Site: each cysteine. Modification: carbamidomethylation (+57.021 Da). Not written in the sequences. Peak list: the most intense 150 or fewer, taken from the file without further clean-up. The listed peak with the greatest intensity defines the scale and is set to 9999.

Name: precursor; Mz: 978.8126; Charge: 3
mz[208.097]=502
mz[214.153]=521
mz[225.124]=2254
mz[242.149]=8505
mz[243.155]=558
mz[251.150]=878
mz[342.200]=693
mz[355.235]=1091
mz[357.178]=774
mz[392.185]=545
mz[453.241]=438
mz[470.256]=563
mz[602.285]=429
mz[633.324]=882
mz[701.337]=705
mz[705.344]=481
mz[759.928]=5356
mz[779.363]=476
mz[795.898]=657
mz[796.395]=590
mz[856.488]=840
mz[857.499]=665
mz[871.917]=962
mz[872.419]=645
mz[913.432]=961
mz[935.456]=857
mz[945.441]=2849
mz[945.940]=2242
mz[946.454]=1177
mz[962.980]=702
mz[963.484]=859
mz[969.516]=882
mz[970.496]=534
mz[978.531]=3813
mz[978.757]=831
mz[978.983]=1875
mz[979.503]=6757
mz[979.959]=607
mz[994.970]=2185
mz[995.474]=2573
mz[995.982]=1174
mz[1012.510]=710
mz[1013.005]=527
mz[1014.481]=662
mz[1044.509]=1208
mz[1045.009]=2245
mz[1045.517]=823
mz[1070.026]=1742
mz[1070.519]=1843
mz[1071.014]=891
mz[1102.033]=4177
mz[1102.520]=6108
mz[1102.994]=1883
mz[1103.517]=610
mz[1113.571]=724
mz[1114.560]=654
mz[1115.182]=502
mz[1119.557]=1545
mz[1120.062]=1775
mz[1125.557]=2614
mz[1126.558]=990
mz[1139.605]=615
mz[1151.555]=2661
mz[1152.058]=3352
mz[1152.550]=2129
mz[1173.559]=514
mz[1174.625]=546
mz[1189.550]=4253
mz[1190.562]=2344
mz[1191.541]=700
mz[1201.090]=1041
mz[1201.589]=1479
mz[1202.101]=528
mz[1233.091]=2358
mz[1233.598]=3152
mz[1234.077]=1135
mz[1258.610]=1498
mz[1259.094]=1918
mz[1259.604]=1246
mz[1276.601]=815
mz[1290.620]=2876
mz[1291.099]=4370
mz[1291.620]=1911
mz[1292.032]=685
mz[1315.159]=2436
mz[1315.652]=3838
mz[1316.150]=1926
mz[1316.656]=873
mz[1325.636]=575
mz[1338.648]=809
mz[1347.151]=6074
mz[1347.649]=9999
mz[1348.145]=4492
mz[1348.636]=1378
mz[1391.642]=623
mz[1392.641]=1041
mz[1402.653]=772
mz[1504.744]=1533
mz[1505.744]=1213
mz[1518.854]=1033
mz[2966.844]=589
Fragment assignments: y(10) (1189.550) | y(13)++ +RPD (779.363) | y(15)++ +AN (871.917) | y(16)++ +F (945.441) | y(17)++ +V (994.970) | y(18)++ +V (1044.509) | y(19)++ +D (1102.033) | y(21)++ +YV (1233.091) | y(22)++ +D (1290.620) | y(23)++ +L (1347.151) | b(2) +LQ (242.149) | b(3) +L (355.235) | b(4) +D (470.256) | b(5) +Y (633.324) | b(20)++ (1151.555) | y(10)-CH4SO (1125.557) | y(17)-CH4SO++ (962.980) | y(18)-CH4SO++ (1012.510) | y(19)-CH4SO++ (1070.026) | y(21)-CH4SO++ (1201.090) | y(22)-CH4SO++ (1258.610) | y(23)-NH3++ (1338.648) | y(24)-NH3++ (1402.653) | b(2)-NH3 (225.124) | b(4)-NH3 (453.241) | b(10)-H2O (1174.625) | b(17)-NH3++ (970.496) | a(2) (214.153) | internal-QLD (357.178) | b(2) iso1 (243.155) | y(15)++ iso1 (872.419) | y(16)++ iso1 (945.940) | y(17)-CH4SO++ iso1 (963.484) | y(17)++ iso1 (995.474) | y(17)++ iso2 (995.982) | y(18)-CH4SO++ iso1 (1013.005) | y(18)++ iso1 (1045.009) | y(18)++ iso2 (1045.517) | y(19)-CH4SO++ iso1 (1070.519) | y(19)-CH4SO++ iso2 (1071.014) | y(10)-CH4SO iso1 (1126.558) | b(20)++ iso1 (1152.058) | b(20)++ iso2 (1152.550) | y(10) iso1 (1190.562) | y(21)-CH4SO++ iso1 (1201.589) | y(21)-CH4SO++ iso2 (1202.101) | y(21)++ iso1 (1233.598) | y(23)++ iso1 (1347.649) | y(23)++ iso2 (1348.145) | y(23)++ iso3 (1348.636)
Likeliest peptide: LQLDYVDVVFANRPDPNTPM(+15.99)EETVR (99%)
Elemental formula: C128H200N34O43S
Theoretical neutral mass: 2933.4229 Da
Mass error: -2.4 ppm
Cleavages seen: 12 of 24

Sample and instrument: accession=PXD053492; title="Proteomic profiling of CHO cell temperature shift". organism=Cricetulus griseus. Sample details: strain: CHO-K1 (monoclonal antibody producing); material: cells; medium: SFM-II; treatment: 37 °C (no shift). Cleavage enzyme: trypsin. Instrument: Orbitrap Eclipse, HCD.